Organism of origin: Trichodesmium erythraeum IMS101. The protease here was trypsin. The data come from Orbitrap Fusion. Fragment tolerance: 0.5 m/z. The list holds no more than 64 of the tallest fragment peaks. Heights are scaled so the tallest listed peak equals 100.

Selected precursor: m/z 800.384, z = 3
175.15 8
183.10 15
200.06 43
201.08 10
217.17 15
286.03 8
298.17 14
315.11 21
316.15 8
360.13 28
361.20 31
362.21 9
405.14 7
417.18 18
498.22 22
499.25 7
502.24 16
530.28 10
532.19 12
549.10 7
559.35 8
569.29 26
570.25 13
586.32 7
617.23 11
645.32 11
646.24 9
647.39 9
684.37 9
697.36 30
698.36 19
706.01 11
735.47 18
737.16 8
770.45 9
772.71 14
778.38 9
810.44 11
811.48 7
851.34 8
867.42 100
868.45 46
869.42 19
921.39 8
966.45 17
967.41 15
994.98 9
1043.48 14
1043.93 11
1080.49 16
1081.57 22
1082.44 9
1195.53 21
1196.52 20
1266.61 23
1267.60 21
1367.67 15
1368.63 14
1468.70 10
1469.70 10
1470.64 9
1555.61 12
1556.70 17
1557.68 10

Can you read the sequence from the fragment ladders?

The precursor sits at m/z 800.384 with charge 3+, so the neutral mass is 2398.130 Da.

y series from the C-terminal end, starting value H2O + H+ (19.018):
y1 175.15: +156.13 = R
y2 361.20: +186.05 = W
y3 498.22: +137.02 = H
y4 569.29: +71.07 = A
y5 697.36: +128.07 = K/Q
y6 810.44: +113.08 = L/I
y7 867.42: +56.98 = G
y8 966.45: +99.03 = V
y9 1080.49: +114.04 = N
y10 1195.53: +115.04 = D
y11 1266.61: +71.08 = A
y12 1367.67: +101.06 = T
y13 1468.70: +101.03 = T
y14 1555.61: +86.91 = S
Gap between the last y ion and the whole peptide (MH+): 843.53 = an unassigned stretch

b ladder as read from the N-terminus, with a proton (1.007) as the base:
b2 200.06: +199.05 = a gap that may be A + K/Q (this step gives no order)
b3 315.11: +115.05 = D
b5 559.35: +244.24 = a gap that may be D + E, or F + P, or L/I + M, or M(+15.99) + P (this step gives no order)

b 559.35 plus y 1555.61 differs from the neutral mass plus two protons by 285.18 = a gap that may be E + R, or V + W (this step gives no order)

Sequence with mass gaps: [199.05 Da]D[244.24 Da][285.18 Da]STTADNVGL(K/Q)AHWR. Mass does not tell L from I, so L stands for either.

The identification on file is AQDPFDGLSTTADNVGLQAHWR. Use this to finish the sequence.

The gap of 199.05 is AQ, calculated 199.096.
The gap of 244.24 is PF, calculated 244.121.
The gap of 285.18 is DGL, calculated 285.132.
Whole peptide: calculated 2398.130 Da, measured 2398.130.

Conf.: 0.99
What each peak is: 175.15 y1, 183.10 b2-NH3, 200.06 b2, 298.17 b3-NH3, 315.11 b3, 361.20 y2, 362.21 y2 iso1, 498.22 y3, 499.25 y3 iso1, 559.35 b5, 569.29 y4, 570.25 y4 iso1, 684.37 y12^2+, 697.36 y5, 778.38 y14^2+, 810.44 y6, 811.48 y6 iso1, 867.42 y7, 868.45 y7 iso1, 921.39 y17^2+, 966.45 y8, 994.98 y18^2+, 1043.48 y19^2+, 1080.49 y9, 1195.53 y10, 1196.52 y10 iso1, 1266.61 y11, 1267.60 y11 iso1, 1367.67 y12, 1368.63 y12 iso1, 1468.70 y13, 1469.70 y13 iso1, 1555.61 y14